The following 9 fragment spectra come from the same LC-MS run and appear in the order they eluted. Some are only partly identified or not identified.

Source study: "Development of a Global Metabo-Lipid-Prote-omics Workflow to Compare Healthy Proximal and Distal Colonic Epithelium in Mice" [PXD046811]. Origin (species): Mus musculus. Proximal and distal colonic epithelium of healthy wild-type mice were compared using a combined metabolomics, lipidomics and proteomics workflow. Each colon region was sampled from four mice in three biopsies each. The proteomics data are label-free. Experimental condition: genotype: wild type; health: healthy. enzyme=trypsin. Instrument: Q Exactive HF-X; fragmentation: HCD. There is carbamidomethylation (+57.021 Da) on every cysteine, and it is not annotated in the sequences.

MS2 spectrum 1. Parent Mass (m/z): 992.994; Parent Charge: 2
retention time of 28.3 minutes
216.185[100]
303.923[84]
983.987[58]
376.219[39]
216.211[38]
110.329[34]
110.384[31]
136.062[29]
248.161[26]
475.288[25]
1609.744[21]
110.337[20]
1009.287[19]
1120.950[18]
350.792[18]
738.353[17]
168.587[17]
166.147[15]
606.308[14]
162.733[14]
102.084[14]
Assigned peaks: y2 248.161, y3 376.219, y4 475.288, precursor-H2O 2+ 983.987, b16 1609.744
Likeliest peptide: RLENGSSSSSTTTTTVQTK - low
Measured neutral mass: 1983.973 Da

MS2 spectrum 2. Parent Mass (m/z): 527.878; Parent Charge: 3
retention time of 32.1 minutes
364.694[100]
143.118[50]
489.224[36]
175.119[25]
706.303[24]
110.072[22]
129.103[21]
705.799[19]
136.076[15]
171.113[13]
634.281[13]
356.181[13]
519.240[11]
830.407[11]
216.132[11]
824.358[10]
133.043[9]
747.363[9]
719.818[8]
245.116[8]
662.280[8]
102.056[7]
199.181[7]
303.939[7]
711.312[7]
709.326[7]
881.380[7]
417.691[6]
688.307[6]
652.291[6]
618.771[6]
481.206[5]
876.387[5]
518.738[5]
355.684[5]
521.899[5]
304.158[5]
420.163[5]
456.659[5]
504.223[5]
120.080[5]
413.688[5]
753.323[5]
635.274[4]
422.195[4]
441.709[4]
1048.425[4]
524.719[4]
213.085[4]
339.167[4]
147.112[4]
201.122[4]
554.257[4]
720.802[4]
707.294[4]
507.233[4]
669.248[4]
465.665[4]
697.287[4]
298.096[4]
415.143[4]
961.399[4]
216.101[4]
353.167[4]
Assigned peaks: imm. H 110.072, imm. F 120.080, a1 133.043, imm. Y 136.076, y1 175.119, y4 2+ 245.116, b6 2+ 415.143, HFH internal 422.195, b7-H2O 2+ 456.659, b7 2+ 465.665, y4 489.224, y5 652.291, b5 669.248, y6 753.323
Likeliest peptide: CSHFHCTYPGCR - high
Calculated mass: 1580.6071 Da
Source protein: Zinc finger protein castor homolog 1 (Casz1, Q9CWL2)
Position in protein: 1568-1579
Measured neutral mass: 1580.612 Da

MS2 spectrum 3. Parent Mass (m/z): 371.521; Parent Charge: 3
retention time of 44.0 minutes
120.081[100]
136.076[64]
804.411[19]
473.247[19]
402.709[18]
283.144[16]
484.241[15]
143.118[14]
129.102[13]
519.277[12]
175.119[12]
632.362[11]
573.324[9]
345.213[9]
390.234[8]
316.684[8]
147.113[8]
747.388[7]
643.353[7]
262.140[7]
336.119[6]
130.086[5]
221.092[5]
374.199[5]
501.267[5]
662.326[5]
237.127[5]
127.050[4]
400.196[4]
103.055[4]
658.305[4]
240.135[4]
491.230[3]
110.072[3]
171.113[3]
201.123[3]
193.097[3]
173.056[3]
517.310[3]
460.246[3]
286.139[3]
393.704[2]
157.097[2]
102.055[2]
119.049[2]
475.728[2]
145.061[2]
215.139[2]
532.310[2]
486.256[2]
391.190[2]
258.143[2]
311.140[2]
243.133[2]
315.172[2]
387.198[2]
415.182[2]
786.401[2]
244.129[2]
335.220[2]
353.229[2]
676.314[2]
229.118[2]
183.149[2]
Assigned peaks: imm. E 102.055, imm. H 110.072, y1 175.119, a2 215.139, b2 243.133, y6-H2O 2+ 391.190, y6 2+ 400.196, y8-H2O 2+ 491.230, y5 662.326
Likeliest peptide: LEAHSDWVR - high
Calculated mass: 1111.5411 Da
Source protein: Protein SEC13 homolog (Sec13, Q9D1M0)
Position in protein: 208-216
Measured neutral mass: 1111.541 Da
Looks chimeric with: FYGDLEKDK, 3+, precursor 372.19. Ions: y1 147.113, y2 262.140, b2 311.140, y3 390.234, y4 519.277, y5 632.362, y6 747.388, y7 804.411

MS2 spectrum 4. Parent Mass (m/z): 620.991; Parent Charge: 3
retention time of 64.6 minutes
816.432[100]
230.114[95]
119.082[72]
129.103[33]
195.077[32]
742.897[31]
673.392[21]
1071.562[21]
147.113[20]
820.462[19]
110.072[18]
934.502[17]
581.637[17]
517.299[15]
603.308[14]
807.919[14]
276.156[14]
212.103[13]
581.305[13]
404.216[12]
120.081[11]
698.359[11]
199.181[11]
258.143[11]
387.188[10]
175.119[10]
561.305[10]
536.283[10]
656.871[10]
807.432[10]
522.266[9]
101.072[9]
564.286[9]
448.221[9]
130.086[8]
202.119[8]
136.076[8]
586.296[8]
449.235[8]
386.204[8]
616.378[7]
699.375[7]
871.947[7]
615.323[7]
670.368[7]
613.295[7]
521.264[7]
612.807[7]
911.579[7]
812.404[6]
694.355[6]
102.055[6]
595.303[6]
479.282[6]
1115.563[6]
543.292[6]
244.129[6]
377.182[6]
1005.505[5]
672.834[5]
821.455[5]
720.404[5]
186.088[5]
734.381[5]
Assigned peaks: imm. Q 101.072, imm. E 102.055, imm. H 110.072, imm. F 120.081, y1-H2O 129.103, y1-NH3 130.086, y1 147.113, a2 202.119, b2-H2O 212.103, b2 230.114, DK internal 244.129, y2-H2O 258.143, y2 276.156, b3 377.182, y3-H2O 386.204, y3-NH3 387.188, y3 404.216, FGDK internal 448.221, y4 517.299, b9 2+ 521.264, y9 2+ 536.283, precursor-NH3 3+ 615.323, y11 2+ 656.871, b12 2+ 672.834, y6 673.392, y13-NH3 2+ 734.381, y13 2+ 742.897, y14-H2O 2+ 807.432, y14-NH3 2+ 807.919, y14 2+ 816.432, y7 820.462, y15-NH3 2+ 871.947, y8 934.502, y9 1071.562
Likeliest peptide: TQFGDKIHNFGVIQEK - very high
Calculated mass: 1859.9530 Da
Source protein: Very long-chain specific acyl-CoA dehydrogenase, mitochondrial (Acadvl, P50544)
Position in protein: 368-383
Measured neutral mass: 1859.951 Da

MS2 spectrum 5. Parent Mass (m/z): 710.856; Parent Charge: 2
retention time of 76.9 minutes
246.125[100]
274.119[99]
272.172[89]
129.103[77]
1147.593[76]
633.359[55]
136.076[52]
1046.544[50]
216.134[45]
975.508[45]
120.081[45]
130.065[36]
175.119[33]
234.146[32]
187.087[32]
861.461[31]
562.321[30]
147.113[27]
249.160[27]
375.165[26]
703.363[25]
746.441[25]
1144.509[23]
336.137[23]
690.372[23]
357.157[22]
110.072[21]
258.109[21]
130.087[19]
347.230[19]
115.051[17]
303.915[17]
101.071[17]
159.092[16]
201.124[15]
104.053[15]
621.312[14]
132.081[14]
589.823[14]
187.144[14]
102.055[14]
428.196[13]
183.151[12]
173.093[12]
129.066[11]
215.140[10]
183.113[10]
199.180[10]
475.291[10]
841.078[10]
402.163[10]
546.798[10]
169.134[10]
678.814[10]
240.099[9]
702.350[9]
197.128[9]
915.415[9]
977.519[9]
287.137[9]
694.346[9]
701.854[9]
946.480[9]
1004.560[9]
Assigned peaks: imm. Q 101.071, y1-H2O 129.103, y1-NH3 130.087, y1 147.113, imm. W 159.092, TA internal 173.093, IS-H2O internal 183.113, IS internal 201.124, y2-H2O 216.134, y2 234.146, a2 246.125, b2 274.119, TAN internal 287.137, y3 347.230, b3-H2O 357.157, b3 375.165, TAND internal 402.163, b4-H2O 428.196, y4 475.291, y5 562.321, y6 633.359, precursor-H2O 2+ 701.854, precursor-NH3 2+ 702.350, y7 746.441, y8 861.461, y9 975.508, y10 1046.544, y11 1147.593
Likeliest peptide: SWTANDIASQISK - very high
Calculated mass: 1419.6994 Da
Source protein: H-2 class I histocompatibility antigen, D-37 alpha chain (H2-T23, P06339)
Position in protein: 152-164
Measured neutral mass: 1419.697 Da

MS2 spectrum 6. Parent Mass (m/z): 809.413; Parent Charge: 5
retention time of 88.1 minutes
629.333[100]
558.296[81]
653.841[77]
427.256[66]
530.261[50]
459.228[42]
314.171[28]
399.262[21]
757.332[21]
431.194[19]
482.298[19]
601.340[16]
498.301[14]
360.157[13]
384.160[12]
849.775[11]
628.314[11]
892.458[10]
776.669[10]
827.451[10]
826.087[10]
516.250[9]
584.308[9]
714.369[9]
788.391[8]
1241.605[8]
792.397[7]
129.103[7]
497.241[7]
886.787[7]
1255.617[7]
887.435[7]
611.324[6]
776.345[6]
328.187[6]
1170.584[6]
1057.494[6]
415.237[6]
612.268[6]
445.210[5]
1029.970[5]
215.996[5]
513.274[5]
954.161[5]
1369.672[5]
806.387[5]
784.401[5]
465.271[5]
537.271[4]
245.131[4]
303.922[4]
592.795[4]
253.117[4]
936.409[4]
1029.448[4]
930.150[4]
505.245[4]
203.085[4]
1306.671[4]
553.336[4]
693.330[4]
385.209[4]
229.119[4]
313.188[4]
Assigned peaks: y1-H2O 129.103, y9 2+ 513.274, b10 2+ 592.795, b11 2+ 628.314, y12 2+ 653.841, b6 714.369, b14 2+ 784.401, y22 3+ 788.391, y23 3+ 826.087, b7 827.451, y24 3+ 849.775, y25 3+ 892.458, y26 3+ 930.150, b11 1255.617, y12 1306.671
Likeliest peptide: KVEEEVINDQALQALSDSLGTRQPDPPSHVSQAEQVK - high
Calculated mass: 4042.0243 Da
Source protein: Calpastatin (Cast, P51125)
Position in protein: 360-396
Measured neutral mass: 4042.029 Da

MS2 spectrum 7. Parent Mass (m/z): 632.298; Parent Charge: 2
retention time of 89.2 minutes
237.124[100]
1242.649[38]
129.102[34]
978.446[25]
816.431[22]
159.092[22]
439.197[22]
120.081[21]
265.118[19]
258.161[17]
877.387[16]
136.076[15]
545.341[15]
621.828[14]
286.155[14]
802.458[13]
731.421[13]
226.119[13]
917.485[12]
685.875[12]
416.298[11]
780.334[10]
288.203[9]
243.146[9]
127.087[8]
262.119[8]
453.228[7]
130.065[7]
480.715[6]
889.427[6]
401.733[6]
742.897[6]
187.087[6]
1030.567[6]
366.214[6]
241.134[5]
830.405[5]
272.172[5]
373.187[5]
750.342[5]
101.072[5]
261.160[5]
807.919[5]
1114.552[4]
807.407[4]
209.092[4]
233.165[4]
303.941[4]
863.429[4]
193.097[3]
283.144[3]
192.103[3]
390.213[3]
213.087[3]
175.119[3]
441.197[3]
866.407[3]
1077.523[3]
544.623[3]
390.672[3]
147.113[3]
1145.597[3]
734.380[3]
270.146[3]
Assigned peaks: imm. F 120.081, imm. W 159.092, a2 258.161, b2 286.155, y6 2+ 390.672, y7 2+ 439.197, y3 453.228, y8-H2O 2+ 480.715, y6 780.334, y7 877.387
Likeliest peptide: VWTPPDDFRM - very high
Calculated mass: 1262.5754 Da
Source protein: Large ribosomal subunit protein uL13m (Mrpl13, Q9D1P0)
Position in protein: 169-178
Measured neutral mass: 1262.581 Da

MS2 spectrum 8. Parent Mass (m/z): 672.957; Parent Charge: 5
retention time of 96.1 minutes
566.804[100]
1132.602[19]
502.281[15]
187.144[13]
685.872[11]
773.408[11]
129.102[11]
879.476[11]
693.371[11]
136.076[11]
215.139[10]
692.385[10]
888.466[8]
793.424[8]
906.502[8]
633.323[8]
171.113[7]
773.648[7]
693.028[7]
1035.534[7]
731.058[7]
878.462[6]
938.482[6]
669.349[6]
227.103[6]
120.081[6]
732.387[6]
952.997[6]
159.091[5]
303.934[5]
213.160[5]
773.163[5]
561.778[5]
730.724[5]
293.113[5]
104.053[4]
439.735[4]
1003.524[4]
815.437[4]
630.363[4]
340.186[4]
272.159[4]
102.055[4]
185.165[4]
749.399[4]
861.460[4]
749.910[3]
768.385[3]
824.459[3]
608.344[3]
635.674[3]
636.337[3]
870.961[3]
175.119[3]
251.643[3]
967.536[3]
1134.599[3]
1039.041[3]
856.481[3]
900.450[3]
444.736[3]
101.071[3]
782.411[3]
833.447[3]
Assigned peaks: imm. Q 101.071, imm. E 102.055, imm. M 104.053, imm. F 120.081, imm. Y 136.076, imm. W 159.091, b2 171.113, y1 175.119, b3 272.159, y7 2+ 439.735, y17 3+ 635.674, y18 3+ 669.349, y13 2+ 685.872, y6 692.385, y19 3+ 693.028, y20 3+ 730.724, y20 3+ isotope 731.058, y14 2+ 749.910, b15-H2O 2+ 793.424, y15 2+ 815.437, y16-NH3 2+ 870.961, y7 878.462, y16 2+ 879.476, y17 2+ 952.997, y18 2+ 1003.524, b19-H2O 2+ 1035.534, y19 2+ 1039.041
Likeliest peptide: IGTPPKEGVYELATFQMKPGGPALWGNAFKR - high
Calculated mass: 3359.7489 Da
Source protein: Protein NipSnap homolog 3B (Nipsnap3b, Q9CQE1)
Position in protein: 137-167
Measured neutral mass: 3359.749 Da

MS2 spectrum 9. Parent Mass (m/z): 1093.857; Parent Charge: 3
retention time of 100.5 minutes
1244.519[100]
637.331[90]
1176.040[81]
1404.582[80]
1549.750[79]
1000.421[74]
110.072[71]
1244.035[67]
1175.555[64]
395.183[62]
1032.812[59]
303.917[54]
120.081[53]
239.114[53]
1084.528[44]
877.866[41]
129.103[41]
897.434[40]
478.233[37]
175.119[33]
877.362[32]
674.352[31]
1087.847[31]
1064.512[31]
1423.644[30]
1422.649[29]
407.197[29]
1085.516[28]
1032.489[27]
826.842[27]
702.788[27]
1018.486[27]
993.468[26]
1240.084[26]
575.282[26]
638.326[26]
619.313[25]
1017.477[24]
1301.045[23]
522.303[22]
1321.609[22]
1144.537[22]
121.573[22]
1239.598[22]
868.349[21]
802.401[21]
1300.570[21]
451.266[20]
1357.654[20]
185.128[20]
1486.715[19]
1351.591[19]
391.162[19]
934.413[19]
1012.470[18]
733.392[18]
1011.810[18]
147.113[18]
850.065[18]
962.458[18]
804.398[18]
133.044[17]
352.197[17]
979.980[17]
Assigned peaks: imm. F 120.081, y1-H2O 129.103, y1 147.113, b2 185.128, FQD internal 391.162, y3 407.197, y4 478.233, b5 575.282, b6 674.352, y7 733.392, b7 802.401, y15 2+ 804.398, y16 2+ 897.434, b17 2+ 979.980, y9 993.468, y27 3+ 1032.489, y10 1064.512, precursor-H2O 3+ 1087.847, y21 2+ 1175.555, y22 2+ 1239.598, y12 1321.609, b12 1357.654, y13 1422.649, y13 isotope 1423.644, b13 1486.715
Likeliest peptide: ALFQDVQKPSQDEWGKTQEAMEAALAMEK - very high
Calculated mass: 3278.5588 Da
Measured neutral mass: 3278.549 Da
Looks chimeric with: HTLVADPYEEAWNQMLLR, 2+, precursor 1093.54. Ions: y1 175.119, b2 239.114, b3 352.197, b4 451.266, b5 522.303, b6 637.331, y12 1549.750